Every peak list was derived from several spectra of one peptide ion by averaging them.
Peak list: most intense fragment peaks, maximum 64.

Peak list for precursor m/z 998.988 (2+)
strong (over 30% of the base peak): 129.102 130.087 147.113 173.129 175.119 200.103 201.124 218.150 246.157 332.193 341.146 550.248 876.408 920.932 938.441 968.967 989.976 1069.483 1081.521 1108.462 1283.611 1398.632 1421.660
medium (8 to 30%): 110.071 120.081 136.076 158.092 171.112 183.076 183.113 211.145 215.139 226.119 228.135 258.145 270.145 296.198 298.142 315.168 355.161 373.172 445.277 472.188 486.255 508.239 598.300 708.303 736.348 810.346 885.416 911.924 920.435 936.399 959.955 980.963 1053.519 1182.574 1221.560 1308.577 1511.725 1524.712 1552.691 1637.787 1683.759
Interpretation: LSLGDLDTLMPQDMINAK with a sodium ion in place of a proton (+21.982 Da) (unlocalised) (99%)
Organism: Escherichia coli
Fragment ions: 129.102 -> y1-H2O+, 130.087 -> y1-NH3+, 147.113 -> y1+, 171.112 -> int. LG, 173.129 -> a2+, 183.113 -> b2-H2O+, 201.124 -> b2+, 215.139 -> int. TL, 218.150 -> y2+, 226.119 -> int. PQ, 228.135 -> int. IN, 258.145 -> int. SLG, 296.198 -> b3-H2O+, 315.168 -> y3-NH3+, 332.193 -> y3+, 373.172 -> int. SLGD, 445.277 -> y4+, 486.255 -> b5+, 920.435 -> y8-H2O+, 938.441 -> y8+, 989.976 -> precursor-H2O++, 1069.483 -> y9+, 1182.574 -> y10+, 1283.611 -> y11+, 1398.632 -> y12+, 1421.660 -> b13+, 1511.725 -> y13+, 1524.712 -> a14+, 1552.691 -> b14+, 1683.759 -> y15+

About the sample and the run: The sample analysed here came from Escherichia coli. Peptides were fragmented with HCD.